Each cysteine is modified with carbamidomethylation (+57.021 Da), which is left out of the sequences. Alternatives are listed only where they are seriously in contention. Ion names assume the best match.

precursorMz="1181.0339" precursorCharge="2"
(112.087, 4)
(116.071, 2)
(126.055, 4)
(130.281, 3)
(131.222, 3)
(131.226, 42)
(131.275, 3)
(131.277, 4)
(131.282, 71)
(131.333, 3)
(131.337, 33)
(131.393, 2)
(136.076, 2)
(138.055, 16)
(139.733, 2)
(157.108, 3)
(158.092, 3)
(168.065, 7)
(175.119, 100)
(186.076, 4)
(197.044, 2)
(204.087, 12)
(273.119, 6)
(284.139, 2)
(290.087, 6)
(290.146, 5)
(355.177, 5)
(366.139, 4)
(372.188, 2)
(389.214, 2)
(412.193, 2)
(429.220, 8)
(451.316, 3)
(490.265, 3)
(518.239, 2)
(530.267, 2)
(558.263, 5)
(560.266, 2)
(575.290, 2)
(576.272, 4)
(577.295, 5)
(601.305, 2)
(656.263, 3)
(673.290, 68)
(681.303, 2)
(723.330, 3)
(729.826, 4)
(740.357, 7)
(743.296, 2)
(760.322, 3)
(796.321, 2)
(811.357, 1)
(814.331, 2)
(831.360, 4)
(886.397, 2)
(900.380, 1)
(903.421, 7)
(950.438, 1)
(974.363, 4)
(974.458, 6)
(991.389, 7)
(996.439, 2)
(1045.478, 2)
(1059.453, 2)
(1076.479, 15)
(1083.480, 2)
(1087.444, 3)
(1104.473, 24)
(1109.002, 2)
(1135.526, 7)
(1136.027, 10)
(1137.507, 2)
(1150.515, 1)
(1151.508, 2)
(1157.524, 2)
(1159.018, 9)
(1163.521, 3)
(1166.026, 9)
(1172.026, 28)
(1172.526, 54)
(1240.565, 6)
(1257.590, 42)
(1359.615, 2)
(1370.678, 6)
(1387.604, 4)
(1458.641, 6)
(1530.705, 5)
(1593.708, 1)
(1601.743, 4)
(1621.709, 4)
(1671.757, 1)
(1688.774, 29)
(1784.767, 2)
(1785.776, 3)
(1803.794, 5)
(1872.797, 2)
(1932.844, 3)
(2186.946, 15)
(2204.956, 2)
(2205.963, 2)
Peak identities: y1 175.119 | y2 290.146 | y3 389.214 | y4 490.265 | y5 577.295 | y6 740.357 | y7 903.421 | y8 974.458 | y10 1257.590 | y11 1370.678 | y12 1530.705 | y13 1601.743 | y14 1688.774 | y15 1803.794 | y16 1932.844 | y19(2+) 1109.002 | y20(2+) 1137.507 | b4 273.119 | b5 429.220 | b6 558.263 | b7 673.290 | b8 760.322 | b9 831.360 | b10 991.389 | b11 1104.473 | b13 1387.604 | b14 1458.641 | b14(2+) 729.826 | b15 1621.709 | b15(2+) 811.357 | b16 1784.767 | b20 2186.946 | y1-H2O 157.108 | y1-NH3 158.092 | y3-NH3 372.188 | y5-NH3 560.266 | y6-NH3 723.330 | y7-NH3 886.397 | y10-NH3 1240.565 | y14-NH3 1671.757 | y15-H2O 1785.776 | b5-NH3 412.193 | b7-NH3 656.263 | b8-NH3 743.296 | b9-NH3 814.331 | b10-NH3 974.363 | b11-NH3 1087.444 | a6 530.267 | a11 1076.479 | a13 1359.615 | a15 1593.708 | prec-H2O(2+) 1172.026 | prec-NH3(2+) 1172.526 | PW internal 284.139 | PWA internal 355.177 | PWAY internal 518.239 | PWAYY internal 681.303 | imm R-NH3 112.087 | imm Y 136.076
Putative IDs:
1. SGAGREDSACIPWAYYSTVDR [0.99]
Mods: only the fixed ones
Intensity explained: 66%
Bond coverage: 18 of 20
Protein match: Ceruloplasmin (Cp, Q61147)
Position in protein: 860-880
Taxon: Mus musculus
Neutral mass: 2360.053 Da
Order taken from the database: A3-G4, P12-W13

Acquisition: Source organism: Mus musculus. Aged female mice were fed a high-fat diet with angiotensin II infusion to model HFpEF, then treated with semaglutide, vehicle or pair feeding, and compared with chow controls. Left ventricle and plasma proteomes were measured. The enzyme used for digestion was trypsin. Tandem mass spectra were obtained by HCD.